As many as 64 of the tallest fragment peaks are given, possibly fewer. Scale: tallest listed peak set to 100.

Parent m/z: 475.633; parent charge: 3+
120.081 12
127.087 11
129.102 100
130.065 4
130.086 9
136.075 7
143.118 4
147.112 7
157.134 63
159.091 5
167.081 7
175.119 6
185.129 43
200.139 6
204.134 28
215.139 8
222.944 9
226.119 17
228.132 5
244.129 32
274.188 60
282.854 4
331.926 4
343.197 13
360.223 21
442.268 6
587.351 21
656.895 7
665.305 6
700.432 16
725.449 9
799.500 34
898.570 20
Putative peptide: IAVDKVVINIGVGK
Confidence in the match: 0.99
Calculated mass: 1423.8762 Da | Protein match: Large ribosomal subunit protein uL5 (rpl5p, A0A060HM94) | Residues: 8-21 | Protein's organism: Nitrososphaera viennensis | Precursor neutral mass: 1423.877 Da | Order not shown by the fragments: I1-A2, V3-K5, N9-I10, G11-V12
Assigned peaks:
129.102  y1-H2O
130.086  y1-NH3
147.112  y1
157.134  a2
185.129  b2
200.139  internal-IN-CO
204.134  y2
228.132  internal-IN
244.129  internal-DK
343.197  y4-NH3
360.223  y4
442.268  internal-VDKV
587.351  y6
700.432  y7
725.449  b7
799.500  y8
898.570  y9

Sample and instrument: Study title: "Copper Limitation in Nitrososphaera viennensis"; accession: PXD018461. Organism of origin: Nitrososphaera viennensis EN76. The study examines how the soil ammonia-oxidizing archaeon Nitrososphaera viennensis responds to copper limitation induced by the chelator TETA. Transcriptomics compared copper-limited and copper-replete cultures. Proteomics covered only two copper-limited cultures harvested on day 13, with no control proteomes. Sample conditions: strain: EN76; material: cells; treatment: copper limitation (TETA chelator); time: 13 days; extract: TRIzol protein extract. Proteolytic enzyme: trypsin. The measurements were made on Q Exactive Plus. Fragment peaks have been charge-reduced to 1+ wherever their charge could be determined.